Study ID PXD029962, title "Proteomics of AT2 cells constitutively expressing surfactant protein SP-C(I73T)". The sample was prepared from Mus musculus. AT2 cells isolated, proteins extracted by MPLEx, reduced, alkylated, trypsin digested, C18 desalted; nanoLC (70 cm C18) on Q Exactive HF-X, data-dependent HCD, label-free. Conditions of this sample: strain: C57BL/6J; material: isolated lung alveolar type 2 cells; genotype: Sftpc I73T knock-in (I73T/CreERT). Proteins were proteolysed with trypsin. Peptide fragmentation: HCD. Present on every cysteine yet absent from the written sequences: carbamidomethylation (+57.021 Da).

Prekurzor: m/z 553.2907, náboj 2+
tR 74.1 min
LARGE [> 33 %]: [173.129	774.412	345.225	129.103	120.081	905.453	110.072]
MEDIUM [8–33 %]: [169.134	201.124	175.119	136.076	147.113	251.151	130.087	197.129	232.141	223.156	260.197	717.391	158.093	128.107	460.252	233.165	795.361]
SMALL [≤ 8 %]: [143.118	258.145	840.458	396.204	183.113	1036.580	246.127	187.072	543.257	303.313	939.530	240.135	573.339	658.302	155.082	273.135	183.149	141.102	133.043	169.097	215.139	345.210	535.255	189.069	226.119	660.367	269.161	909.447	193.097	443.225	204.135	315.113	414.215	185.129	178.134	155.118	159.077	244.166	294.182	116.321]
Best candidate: SIMGGSIDGLR
Reliability: 0.99
Mods: none
Share of listed intensity explained: 43%
Protein: Protein transport protein Sec31A (Sec31a, Q3UPL0)
Protein positions: 332-342
Protein's organism: Mus musculus
Observed mass: 1104.567 Da
Termini: one end was not made by the enzyme
Order not shown by the fragments: S1-I2, G9-L10
What each peak is: 175.119 y1+, 345.225 y3+, 460.252 y4+, 573.339 y5+, 660.367 y6+, 717.391 y7+, 774.412 y8+, 905.453 y9+, 201.124 b2+, 158.093 y1-NH3+, 443.225 y4-NH3+, 183.113 b2-H2O+, 173.129 a2+, 189.069 internal-MG, 240.135 internal-GSI-H2O, 258.145 internal-GSI